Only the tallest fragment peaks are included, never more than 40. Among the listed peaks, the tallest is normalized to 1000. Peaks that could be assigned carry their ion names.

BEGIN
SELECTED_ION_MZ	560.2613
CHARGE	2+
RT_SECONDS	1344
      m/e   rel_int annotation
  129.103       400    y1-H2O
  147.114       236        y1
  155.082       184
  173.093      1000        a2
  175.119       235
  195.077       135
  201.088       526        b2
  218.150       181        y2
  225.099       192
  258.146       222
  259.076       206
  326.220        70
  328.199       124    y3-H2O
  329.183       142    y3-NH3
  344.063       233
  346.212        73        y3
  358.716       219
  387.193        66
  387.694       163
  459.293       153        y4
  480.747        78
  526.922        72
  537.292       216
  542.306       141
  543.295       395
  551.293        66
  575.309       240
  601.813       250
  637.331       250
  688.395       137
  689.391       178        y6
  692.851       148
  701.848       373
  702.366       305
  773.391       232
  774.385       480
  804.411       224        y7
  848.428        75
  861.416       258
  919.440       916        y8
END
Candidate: AEDDETLQAK (prob. 0.99)
Molecular formula: C45H74N12O21; Monoisotopic mass: 1118.5091 Da; Error: -1.0 ppm; Bonds covered: 7 of 9; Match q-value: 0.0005; Taxon: Mus musculus; Order taken from the database: A1-E2, E5-T6

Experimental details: Species: Mus musculus. Proteolysis: trypsin. Note that the instrument was Orbitrap Fusion Lumos.